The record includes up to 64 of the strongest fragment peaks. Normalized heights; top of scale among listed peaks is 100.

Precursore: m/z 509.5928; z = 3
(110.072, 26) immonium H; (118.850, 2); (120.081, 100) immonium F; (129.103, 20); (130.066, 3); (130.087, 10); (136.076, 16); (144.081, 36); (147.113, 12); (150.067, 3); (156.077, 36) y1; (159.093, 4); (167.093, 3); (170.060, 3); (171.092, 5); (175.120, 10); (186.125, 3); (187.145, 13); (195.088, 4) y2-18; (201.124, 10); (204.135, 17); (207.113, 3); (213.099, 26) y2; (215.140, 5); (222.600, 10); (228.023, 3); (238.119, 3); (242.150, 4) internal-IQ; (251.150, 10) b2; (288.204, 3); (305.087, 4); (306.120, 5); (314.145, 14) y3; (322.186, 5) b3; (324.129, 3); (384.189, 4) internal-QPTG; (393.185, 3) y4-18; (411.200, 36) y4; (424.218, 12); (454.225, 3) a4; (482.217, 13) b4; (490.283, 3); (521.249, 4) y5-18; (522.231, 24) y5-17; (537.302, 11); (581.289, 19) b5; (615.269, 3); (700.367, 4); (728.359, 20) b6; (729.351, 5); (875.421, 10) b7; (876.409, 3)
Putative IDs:
#1 IHAC[Carbamidomethyl]VFFIQPTGH: 99%
Molecular formula: C71H103N19O17S; Monoisotopic mass: 1525.7500 Da; Precursor error: +4.3 ppm; Backbone bonds with an ion: 10 of 12; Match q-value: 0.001; Source protein: Septin-type G domain-containing protein (SMACR_00919, A0A8S8ZRU6); Location: 193-205; Observed mass: 1525.757 Da; Termini: one end was not made by the enzyme

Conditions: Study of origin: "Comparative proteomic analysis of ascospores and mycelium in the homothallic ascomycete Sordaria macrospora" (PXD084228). Sample organism: Sordaria macrospora. Digest: trypsin. For these measurements the instrument was Q Exactive HF and fragmentation was done by HCD.